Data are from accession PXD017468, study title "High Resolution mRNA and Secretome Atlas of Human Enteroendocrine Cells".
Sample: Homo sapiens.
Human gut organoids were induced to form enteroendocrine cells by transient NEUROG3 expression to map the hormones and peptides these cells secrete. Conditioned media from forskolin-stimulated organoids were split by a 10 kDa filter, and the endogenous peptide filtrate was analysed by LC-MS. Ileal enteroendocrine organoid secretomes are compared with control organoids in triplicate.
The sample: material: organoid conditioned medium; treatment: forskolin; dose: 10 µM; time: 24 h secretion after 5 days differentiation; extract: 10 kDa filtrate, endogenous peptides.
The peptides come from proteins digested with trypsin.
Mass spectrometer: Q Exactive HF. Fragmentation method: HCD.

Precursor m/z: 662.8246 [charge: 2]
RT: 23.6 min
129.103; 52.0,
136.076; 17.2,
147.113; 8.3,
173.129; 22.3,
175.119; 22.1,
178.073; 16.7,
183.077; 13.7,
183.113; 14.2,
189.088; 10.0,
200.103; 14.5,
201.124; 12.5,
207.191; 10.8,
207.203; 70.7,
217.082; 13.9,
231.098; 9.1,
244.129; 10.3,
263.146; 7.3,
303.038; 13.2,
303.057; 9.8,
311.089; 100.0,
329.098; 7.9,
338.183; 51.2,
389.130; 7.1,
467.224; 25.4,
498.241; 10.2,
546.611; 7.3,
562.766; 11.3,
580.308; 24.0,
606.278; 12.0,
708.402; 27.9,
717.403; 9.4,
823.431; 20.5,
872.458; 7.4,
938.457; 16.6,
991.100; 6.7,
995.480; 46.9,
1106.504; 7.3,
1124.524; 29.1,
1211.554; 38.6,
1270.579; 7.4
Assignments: 338.18 y2 | 995.48 y8 | 1211.55 y10 | 1124.52 y9 | 708.40 y5 | 467.22 y3 | 580.31 y4 | 173.13 a2 | 175.12 y1 | 823.43 y6 | 136.08 immonium Y | 938.46 y7 | 183.11 b2-H2O | 217.08 int SE | 201.12 b2 | 606.28 y10^2 | 562.77 y9^2 | 244.13 int DK | 498.24 y8^2 | 189.09 int SE-CO | 1106.50 y9-H2O | 389.13 int SEGD
Match: ISEGDDKIEYR (99%)
Modifications: none | Matched intensity: 55% | Backbone bonds with an ion: 10 of 10 | Source protein: rRNA 2'-O-methyltransferase fibrillarin (FBL, P22087) | Location: 125-135 | Taxon: Homo sapiens | Precursor neutral mass: 1323.635 Da | Specificity: one end was not made by the enzyme | Residues the ladder does not order: none